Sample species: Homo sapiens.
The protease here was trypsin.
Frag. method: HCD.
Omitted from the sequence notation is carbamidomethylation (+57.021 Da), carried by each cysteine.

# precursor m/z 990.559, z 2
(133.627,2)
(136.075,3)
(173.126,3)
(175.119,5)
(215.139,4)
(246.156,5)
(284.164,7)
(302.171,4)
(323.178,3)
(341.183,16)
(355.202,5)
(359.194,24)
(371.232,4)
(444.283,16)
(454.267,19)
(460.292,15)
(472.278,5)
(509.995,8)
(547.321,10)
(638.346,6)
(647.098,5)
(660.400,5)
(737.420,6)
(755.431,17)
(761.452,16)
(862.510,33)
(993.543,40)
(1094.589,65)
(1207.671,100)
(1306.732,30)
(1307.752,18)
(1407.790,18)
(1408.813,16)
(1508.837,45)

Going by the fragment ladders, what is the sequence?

Precursor record: m/z 990.559 | charge 2+ | neutral mass 1979.103 Da.

Reading from the C-terminal end, the y series starts at water plus a proton (19.018):
y1 175.119: +156.101 = R
y2 246.156: +71.037 = A
y4 460.292: +214.136 = a gap, perhaps L/I + T
y5 547.321: +87.029 = S
y6 660.400: +113.079 = L/I
y7 761.452: +101.052 = T
y8 862.510: +101.058 = T
y9 993.543: +131.033 = M
y10 1094.589: +101.046 = T
y11 1207.671: +113.082 = L/I
y12 1306.732: +99.061 = V
y13 1407.790: +101.058 = T
y14 1508.837: +101.047 = T
Remainder from the last y ion to MH+: 471.27 = a gap, left open

b ladder, starting at 1.007 for a proton, read from the N-terminus:
b ion 302.171: +301.164 = a gap, left open
b ion 359.194: +57.023 = G
b ion 472.278: +113.084 = L/I

Combined: [gap 301.164]GLTTVLTMTTLS[gap 214.136]AR. These steps give only the mass of each gap. L = Leu or Ile.

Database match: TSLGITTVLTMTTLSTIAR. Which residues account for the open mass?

TSL weighs 301.164, for the gap of 301.164.
TI weighs 214.132, for the gap of 214.136.
Its calculated mass is 1979.097 Da, and the precursor gives 1979.103.

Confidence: confident, 98%
Fragment matches:
* 175.12 = y1
* 215.14 = int(IT)
* 246.16 = y2
* 284.16 = b3-H2O
* 302.17 = b3
* 341.18 = b4-H2O
* 359.19 = b4
* 371.23 = int(SLGI)
* 444.28 = a5
* 454.27 = b5-H2O
* 460.29 = y4
* 472.28 = b5
* 547.32 = y5
* 660.40 = y6
* 755.43 = b8-H2O
* 761.45 = y7
* 862.51 = y8
* 993.54 = y9
* 1094.59 = y10
* 1207.67 = y11
* 1306.73 = y12
* 1407.79 = y13
* 1508.84 = y14